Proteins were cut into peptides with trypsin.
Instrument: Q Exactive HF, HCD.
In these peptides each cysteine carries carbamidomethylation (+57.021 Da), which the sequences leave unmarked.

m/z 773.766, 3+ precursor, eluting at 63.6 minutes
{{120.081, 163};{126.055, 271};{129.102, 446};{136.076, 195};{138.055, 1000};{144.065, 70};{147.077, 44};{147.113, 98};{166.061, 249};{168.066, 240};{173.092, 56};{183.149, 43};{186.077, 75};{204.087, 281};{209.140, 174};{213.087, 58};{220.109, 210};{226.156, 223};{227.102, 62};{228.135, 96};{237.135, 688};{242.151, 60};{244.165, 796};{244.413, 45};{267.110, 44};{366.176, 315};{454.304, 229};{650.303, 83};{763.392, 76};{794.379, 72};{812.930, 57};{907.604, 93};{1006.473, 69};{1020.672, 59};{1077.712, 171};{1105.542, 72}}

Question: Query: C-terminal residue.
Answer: The residue is lysine (K).

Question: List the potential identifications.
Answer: VHELNSNPDVHGILVQLPLPK
ID confidence: 99%

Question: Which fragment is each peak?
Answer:
y2: 244.165
b2: 237.135
y1-H2O: 129.102
b3: 366.176
y4: 454.304
y2-H2O: 226.156
a2: 209.140
y10: 1077.712
y1: 147.113
int(LN): 228.135
y8: 907.604
b12++: 650.303
b14++: 763.392
b7: 794.379
b10: 1105.542
b9: 1006.473
int(QL): 242.151
y9: 1020.672
int(PD): 213.087
b15++: 812.930
int(HE): 267.110

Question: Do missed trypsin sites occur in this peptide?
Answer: Missed cleavages: none.

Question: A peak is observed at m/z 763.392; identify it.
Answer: m/z 763.392 is b14++: the first 14 residues (VHELNSNPDVHGIL), charge 2+.

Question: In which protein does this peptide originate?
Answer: Bifunctional protein FolD 2 (FOLD2, Q9LHH7), residues 89 to 109 (other genes whose proteins hold it: 1).